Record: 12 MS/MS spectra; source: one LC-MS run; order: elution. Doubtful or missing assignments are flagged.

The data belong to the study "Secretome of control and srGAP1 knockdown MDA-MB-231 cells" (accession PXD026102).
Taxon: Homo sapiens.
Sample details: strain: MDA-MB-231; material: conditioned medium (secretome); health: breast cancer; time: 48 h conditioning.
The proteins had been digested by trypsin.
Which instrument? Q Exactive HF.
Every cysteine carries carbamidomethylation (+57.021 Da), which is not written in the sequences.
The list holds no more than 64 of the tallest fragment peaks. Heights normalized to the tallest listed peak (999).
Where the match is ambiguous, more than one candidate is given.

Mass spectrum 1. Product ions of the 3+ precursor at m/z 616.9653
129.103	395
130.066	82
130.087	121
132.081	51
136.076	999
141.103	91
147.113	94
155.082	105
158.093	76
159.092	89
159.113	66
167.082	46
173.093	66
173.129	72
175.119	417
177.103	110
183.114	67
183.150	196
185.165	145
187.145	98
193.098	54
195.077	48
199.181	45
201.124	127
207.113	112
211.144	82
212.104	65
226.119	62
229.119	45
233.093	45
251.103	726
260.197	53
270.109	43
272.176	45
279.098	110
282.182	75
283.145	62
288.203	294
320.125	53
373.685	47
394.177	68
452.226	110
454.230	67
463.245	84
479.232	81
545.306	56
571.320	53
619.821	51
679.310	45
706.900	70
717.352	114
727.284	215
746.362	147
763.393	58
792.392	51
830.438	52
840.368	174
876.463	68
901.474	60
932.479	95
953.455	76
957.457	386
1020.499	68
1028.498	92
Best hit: AGYFGDPLAPNPADKCR (probable, 90%)
Modified residues: only the fixed ones
Formula: C81H121N23O25S
Intensity explained: 32%
Explained peaks: 175.119 = y1; 463.245 = y3; 746.362 = y6; 373.685 = y6²⁺; 957.457 = y8; 479.232 = y8²⁺; 1028.498 = y9; 619.821 = y11²⁺; 158.093 = y1-NH3; 270.109 = GDP internal; 282.182 = PLA internal; 320.125 = FGD internal; 136.076 = immonium Y

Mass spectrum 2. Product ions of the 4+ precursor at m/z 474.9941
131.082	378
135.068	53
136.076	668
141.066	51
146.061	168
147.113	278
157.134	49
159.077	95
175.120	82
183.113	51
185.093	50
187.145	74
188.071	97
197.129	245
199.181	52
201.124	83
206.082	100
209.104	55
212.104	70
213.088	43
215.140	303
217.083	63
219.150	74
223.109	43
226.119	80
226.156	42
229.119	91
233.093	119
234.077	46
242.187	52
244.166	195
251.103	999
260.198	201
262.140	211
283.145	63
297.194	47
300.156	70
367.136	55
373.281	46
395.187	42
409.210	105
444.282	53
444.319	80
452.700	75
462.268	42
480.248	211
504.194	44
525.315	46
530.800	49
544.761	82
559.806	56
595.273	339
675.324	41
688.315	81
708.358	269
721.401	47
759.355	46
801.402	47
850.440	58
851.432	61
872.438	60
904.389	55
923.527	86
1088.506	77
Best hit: DYSADTLAHHNDIALLK (probable, 90%)
Modified residues: none
Formula: C83H129N23O28
Intensity explained: 36%
Explained peaks: 147.113 = y1; 260.198 = y2; 373.281 = y3; 187.145 = y3²⁺; 444.319 = y4; 923.527 = y8; 462.268 = y8²⁺; 530.800 = y9²⁺; 242.187 = y2-H2O; 251.103 = a2; 300.156 = DIA internal; 367.136 = HND internal; 504.194 = HHND internal; 136.076 = immonium Y

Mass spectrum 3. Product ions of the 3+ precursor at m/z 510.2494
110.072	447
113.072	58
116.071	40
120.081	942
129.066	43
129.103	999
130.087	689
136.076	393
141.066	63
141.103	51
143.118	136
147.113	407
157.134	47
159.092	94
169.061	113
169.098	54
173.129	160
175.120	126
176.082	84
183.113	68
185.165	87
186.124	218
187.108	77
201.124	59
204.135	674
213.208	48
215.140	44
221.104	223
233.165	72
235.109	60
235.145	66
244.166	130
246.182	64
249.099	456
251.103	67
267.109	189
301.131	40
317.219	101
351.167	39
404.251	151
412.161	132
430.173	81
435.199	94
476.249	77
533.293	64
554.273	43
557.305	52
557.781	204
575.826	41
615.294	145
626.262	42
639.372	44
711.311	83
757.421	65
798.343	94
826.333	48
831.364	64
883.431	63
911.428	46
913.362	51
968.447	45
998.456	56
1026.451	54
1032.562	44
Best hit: EGLDYRDFESLGK (secure, 99%)
Modified residues: none
Formula: C67H101N17O24
Intensity explained: 59%
Explained peaks: 147.113 = y1; 204.135 = y2; 317.219 = y3; 404.251 = y4; 533.293 = y5; 476.249 = y8²⁺; 557.781 = y9²⁺; 615.294 = y10²⁺; 129.103 = y1-H2O; 130.087 = y1-NH3; 186.124 = y2-H2O; 187.108 = y2-NH3; 169.061 = b2-H2O; 831.364 = b7-H2O; 173.129 = SL-CO internal; 183.113 = SL-H2O internal; 201.124 = SL internal; 435.199 = DYR internal; 120.081 = immonium F; 136.076 = immonium Y

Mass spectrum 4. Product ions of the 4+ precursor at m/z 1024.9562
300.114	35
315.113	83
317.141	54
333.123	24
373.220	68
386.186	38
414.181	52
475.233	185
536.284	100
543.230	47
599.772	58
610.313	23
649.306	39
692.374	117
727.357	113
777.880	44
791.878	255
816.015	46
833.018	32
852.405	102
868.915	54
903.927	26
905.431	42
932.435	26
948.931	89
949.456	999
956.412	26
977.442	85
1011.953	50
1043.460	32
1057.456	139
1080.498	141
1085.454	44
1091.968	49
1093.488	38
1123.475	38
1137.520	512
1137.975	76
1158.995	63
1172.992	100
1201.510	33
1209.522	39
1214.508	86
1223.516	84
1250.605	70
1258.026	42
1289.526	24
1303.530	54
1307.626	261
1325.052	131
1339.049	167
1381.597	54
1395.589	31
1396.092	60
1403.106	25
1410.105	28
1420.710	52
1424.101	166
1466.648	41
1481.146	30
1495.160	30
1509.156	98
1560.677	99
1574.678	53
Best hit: CRPPVGCEELVREPGCGCCATCALGLGMPCGVYTPR (secure, 99%)
Modified residues: only the fixed ones
Formula: C166H270N52O53S8
Intensity explained: 83%
Explained peaks: 373.220 = y3; 536.284 = y4; 692.374 = y6; 852.405 = y7; 949.456 = y8; 475.233 = y8²⁺; 1080.498 = y9; 1137.520 = y10; 1250.605 = y11; 1307.626 = y12; 1420.710 = y13; 1258.026 = y23²⁺; 317.141 = b2; 610.313 = b5; 956.412 = b8; 1085.454 = b9; 543.230 = b9²⁺; 599.772 = b10²⁺; 649.306 = b11²⁺; 727.357 = b12²⁺; 791.878 = b13²⁺; 868.915 = b15²⁺; 948.931 = b16²⁺; 977.442 = b17²⁺; 1057.456 = b18²⁺; 1172.992 = b20²⁺; 1223.516 = b21²⁺; 816.015 = b21³⁺; 1303.530 = b22²⁺; 1339.049 = b23²⁺; 1395.589 = b24²⁺; 1424.101 = b25²⁺; 1509.156 = b27²⁺; 1574.678 = b28²⁺; 932.435 = y8-NH3; 903.927 = y17-NH3²⁺; 1091.968 = y20-H2O²⁺; 300.114 = b2-NH3; 1214.508 = b21-H2O²⁺; 315.113 = PGC internal; 333.123 = CAT internal; 414.181 = PVGC internal; 1396.092 = b24²⁺+i

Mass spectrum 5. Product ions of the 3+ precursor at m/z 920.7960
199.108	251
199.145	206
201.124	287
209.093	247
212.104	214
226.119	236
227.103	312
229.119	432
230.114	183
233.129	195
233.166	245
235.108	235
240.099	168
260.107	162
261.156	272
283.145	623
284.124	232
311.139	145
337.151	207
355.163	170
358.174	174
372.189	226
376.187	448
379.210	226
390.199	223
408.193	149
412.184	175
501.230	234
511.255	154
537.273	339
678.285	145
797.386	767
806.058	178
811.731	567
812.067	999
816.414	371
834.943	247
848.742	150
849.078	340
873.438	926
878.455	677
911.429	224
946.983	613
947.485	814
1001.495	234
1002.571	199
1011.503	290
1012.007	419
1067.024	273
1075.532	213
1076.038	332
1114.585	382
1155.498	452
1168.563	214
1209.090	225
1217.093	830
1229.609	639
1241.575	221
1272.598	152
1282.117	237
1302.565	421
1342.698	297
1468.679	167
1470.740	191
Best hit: VVEPGEQEHSFAFNIMEIQPFRR (probable, 90%)
Modified residues: none
Formula: C124H186N34O36S
Intensity explained: 33%
Explained peaks: 834.943 = y13²⁺; 878.455 = y14²⁺; 946.983 = y15²⁺; 1011.503 = y16²⁺; 1075.532 = y17²⁺; 1168.563 = y19²⁺; 1217.093 = y20²⁺; 811.731 = y20³⁺; 199.145 = b2; 1067.024 = y17-NH3²⁺; 1272.598 = y21-H2O²⁺; 812.067 = y20³⁺+i; 947.485 = y15²⁺+i; 1012.007 = y16²⁺+i; 1076.038 = y17²⁺+i
Probable second peptide in the scan: IDFYFDENPYFENK (2+), giving 229.119 = b2; 261.156 = y2; 376.187 = b3; 390.199 = y3; 797.386 = y6; 911.429 = y7; 1155.498 = y9; 1302.565 = y10

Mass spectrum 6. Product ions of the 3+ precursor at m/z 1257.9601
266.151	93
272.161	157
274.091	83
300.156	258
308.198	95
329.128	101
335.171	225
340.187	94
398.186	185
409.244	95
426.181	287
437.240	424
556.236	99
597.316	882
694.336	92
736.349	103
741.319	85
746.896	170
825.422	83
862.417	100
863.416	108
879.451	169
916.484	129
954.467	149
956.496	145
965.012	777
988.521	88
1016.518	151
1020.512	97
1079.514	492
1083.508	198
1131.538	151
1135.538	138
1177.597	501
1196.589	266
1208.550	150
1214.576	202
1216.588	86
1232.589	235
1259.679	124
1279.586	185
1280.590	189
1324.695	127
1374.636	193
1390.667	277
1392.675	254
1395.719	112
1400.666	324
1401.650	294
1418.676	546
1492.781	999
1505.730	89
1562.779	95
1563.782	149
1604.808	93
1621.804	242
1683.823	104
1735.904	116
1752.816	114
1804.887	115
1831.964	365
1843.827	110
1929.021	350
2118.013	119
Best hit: LIDALESHHDTWPPACPPLEPAKLEEIDGFFAR (secure, 99%)
Modified residues: only the fixed ones
Formula: C172H255N43O51S
Intensity explained: 69%
Explained peaks: 597.316 = y5; 825.422 = y7; 954.467 = y8; 1083.508 = y9; 1196.589 = y10; 1324.695 = y11; 1395.719 = y12; 1492.781 = y13; 746.896 = y13²⁺; 1621.804 = y14; 1831.964 = y16; 916.484 = y16²⁺; 1929.021 = y17; 965.012 = y17²⁺; 1177.597 = y21²⁺; 879.451 = b8; 1016.518 = b9; 1131.538 = b10; 1232.589 = b11; 1418.676 = b12; 1683.823 = b15; 1843.827 = b16; 694.336 = y6-H2O; 1604.808 = y14-NH3; 956.496 = y17-NH3²⁺; 1214.576 = b11-H2O; 1400.666 = b12-H2O; 988.521 = a9; 1390.667 = a12; 266.151 = PPA internal; 300.156 = IDA internal; 308.198 = PPL internal; 329.128 = PAC internal; 340.187 = PLE internal; 426.181 = PPAC internal; 437.240 = PPLE internal

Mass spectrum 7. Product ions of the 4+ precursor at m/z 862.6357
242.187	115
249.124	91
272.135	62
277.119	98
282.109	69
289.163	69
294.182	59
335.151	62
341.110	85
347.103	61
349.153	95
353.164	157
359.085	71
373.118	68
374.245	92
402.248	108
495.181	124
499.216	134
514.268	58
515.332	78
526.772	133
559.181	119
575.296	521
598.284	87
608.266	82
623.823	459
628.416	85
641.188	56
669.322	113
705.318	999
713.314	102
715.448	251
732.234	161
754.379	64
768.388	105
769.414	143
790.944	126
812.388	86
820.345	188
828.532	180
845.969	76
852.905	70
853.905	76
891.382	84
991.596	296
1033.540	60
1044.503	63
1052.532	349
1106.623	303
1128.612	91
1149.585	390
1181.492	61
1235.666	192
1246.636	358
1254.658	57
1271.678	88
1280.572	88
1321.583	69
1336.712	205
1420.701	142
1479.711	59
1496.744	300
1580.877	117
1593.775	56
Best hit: ILFLTDLHWDHDYLEGTDPDCADPLCCR (probable, 90%)
Modified residues: only the fixed ones
Formula: C150H219N39O49S3
Intensity explained: 19%
Explained peaks: 335.151 = y2; 495.181 = y3; 608.266 = y4; 705.318 = y5; 353.164 = y5²⁺; 820.345 = y6; 891.382 = y7; 374.245 = b3; 1254.658 = b10

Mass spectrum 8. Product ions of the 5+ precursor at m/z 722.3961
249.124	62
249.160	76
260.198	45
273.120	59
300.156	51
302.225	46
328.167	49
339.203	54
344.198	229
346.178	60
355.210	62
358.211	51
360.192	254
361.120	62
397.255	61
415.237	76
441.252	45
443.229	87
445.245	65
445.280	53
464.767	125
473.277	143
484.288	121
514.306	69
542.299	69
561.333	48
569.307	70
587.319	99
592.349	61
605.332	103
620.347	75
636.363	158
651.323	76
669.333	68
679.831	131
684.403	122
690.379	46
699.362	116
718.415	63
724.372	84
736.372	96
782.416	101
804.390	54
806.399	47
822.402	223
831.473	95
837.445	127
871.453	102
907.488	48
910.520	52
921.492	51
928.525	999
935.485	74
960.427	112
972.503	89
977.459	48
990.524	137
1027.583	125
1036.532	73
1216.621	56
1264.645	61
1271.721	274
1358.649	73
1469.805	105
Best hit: LAATTFISQGIPVYLFSDITPTPFVPFTVSHLK (probable, 90%)
Modified residues: none
Formula: C174H263N37O46
Intensity explained: 64%
Explained peaks: 260.198 = y2; 397.255 = y3; 484.288 = y4; 684.403 = y6; 831.473 = y7; 928.525 = y8; 464.767 = y8²⁺; 1027.583 = y9; 514.306 = y9²⁺; 1271.721 = y11; 636.363 = y11²⁺; 1469.805 = y13; 605.332 = b6; 718.415 = b7; 990.524 = b10; 910.520 = y8-H2O; 339.203 = b4-H2O; 587.319 = b6-H2O; 972.503 = b10-H2O; 249.124 = TF internal; 273.120 = SQG internal; 300.156 = TPT internal; 328.167 = TPF-H2O internal; 344.198 = PFV internal; 346.178 = TPF internal; 360.192 = PVY internal; 441.252 = PFVP internal; 443.229 = PTPF internal; 445.245 = TPFV internal; 473.277 = IPVY internal; 542.299 = PTPFV internal; 620.347 = PVYLF internal; 669.333 = PFTVSH internal

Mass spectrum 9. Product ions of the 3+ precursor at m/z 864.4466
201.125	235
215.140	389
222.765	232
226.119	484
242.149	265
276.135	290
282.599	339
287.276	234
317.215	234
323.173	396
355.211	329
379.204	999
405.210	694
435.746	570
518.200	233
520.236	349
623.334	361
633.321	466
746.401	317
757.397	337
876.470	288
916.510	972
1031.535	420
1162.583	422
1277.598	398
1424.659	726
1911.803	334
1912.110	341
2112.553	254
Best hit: (ac)-AAPPQPVTHLIFDMDGLLLDTER (probable, 90%)
Modified residues: acetylation on the N-terminus
Formula: C116H183N29O36S
Intensity explained: 58%
Explained peaks: 405.210 = y3; 520.236 = y4; 633.321 = y5; 746.401 = y6; 916.510 = y8; 1031.535 = y9; 1162.583 = y10; 1277.598 = y11; 1424.659 = y12; 379.204 = b4; 201.125 = VT internal; 226.119 = PQ internal; 323.173 = PPQ internal

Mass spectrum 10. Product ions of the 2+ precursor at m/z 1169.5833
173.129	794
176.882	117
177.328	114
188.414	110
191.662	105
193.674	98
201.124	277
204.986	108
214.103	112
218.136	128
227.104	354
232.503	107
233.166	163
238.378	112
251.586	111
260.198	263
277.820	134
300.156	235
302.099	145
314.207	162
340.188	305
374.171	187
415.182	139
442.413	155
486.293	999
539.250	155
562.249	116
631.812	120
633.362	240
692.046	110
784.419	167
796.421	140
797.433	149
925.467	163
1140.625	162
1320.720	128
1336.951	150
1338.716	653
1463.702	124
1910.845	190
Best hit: SILADDFLDFYLEYFPELK (probable, 90%)
Modified residues: none
Formula: C114H160N20O33
Intensity explained: 52%
Explained peaks: 260.198 = y2; 486.293 = y4; 633.362 = y5; 796.421 = y6; 925.467 = y7; 1463.702 = y11; 201.124 = b2; 314.207 = b3; 173.129 = a2; 300.156 = LAD internal; 302.099 = ADD internal; 340.188 = PEL internal; 374.171 = FPE internal; 415.182 = LADD internal; 539.250 = LDFY internal

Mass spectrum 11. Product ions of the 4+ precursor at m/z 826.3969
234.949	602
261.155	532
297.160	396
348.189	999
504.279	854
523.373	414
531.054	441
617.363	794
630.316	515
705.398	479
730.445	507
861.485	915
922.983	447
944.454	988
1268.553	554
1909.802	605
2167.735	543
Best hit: IACANVLSDLYAMGVTECDNMLMLLGVSNK (uncertain, 60%)
Explained peaks: 261.155 = y2; 348.189 = y3; 504.279 = y5; 617.363 = y6; 730.445 = y7; 861.485 = y8; 944.454 = b9

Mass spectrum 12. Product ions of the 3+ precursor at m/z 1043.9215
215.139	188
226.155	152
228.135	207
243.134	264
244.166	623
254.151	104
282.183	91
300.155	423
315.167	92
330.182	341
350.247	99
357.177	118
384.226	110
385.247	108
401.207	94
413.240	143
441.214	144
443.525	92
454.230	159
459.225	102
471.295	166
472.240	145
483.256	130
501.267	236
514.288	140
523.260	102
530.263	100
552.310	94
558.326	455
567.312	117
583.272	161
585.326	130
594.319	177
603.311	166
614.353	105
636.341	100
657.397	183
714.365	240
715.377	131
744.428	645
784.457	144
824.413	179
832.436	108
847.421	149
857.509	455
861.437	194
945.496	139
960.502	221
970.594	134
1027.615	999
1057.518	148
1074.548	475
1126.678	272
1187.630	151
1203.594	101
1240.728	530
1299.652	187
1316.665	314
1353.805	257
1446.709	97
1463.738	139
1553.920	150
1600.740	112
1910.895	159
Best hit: IEGLTAEFVNLEFLSLINVGLISVSNLPK (secure, 99%)
Modified residues: none
Formula: C145H237N33O43
Intensity explained: 71%
Explained peaks: 244.166 = y2; 471.295 = y4; 558.326 = y5; 657.397 = y6; 744.428 = y7; 857.509 = y8; 970.594 = y9; 1027.615 = y10; 1126.678 = y11; 1240.728 = y12; 1353.805 = y13; 1553.920 = y15; 243.134 = b2; 300.155 = b3; 413.240 = b4; 514.288 = b5; 585.326 = b6; 714.365 = b7; 861.437 = b8; 960.502 = b9; 1074.548 = b10; 1187.630 = b11; 1316.665 = b12; 1463.738 = b13; 226.155 = y2-H2O; 567.312 = b6-H2O; 1057.518 = b10-NH3; 1299.652 = b12-NH3; 1446.709 = b13-NH3; 215.139 = a2; 385.247 = a4; 228.135 = NL internal; 315.167 = SNL internal; 357.177 = NLE internal; 384.226 = INVG internal; 401.207 = EGLT internal